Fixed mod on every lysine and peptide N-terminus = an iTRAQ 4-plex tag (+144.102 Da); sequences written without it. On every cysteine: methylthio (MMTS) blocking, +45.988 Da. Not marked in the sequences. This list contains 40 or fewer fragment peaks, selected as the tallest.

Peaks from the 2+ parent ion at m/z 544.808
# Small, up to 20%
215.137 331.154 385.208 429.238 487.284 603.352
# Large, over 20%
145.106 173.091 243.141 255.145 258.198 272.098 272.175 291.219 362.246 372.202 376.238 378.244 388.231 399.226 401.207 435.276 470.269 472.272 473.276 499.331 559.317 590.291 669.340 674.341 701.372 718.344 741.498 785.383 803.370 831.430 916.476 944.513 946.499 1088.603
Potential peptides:
  LLQSDVGGR [very high]
Formula: C43[13C]3H81N14[15N]O15
Calculated mass: 1087.6108 Da
Bond coverage: 4 of 8
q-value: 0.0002
Fragment annotation: 258.198: b1 | 388.231: y4 | 499.331: b3 | 590.291: y6 | 718.344: y7 | 831.430: y8

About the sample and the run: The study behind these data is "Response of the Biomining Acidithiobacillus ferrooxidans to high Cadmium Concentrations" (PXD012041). organism=Acidithiobacillus ferrooxidans ATCC 53993. Recorded for this sample: strain: ATCC 53993; material: cells; itraq mix: control (114), adapted to 100 mM CdSO4 (115), 60 min shock in 75 mM CdSO4 (116). Protease: trypsin. Instrument: TripleTOF 5600.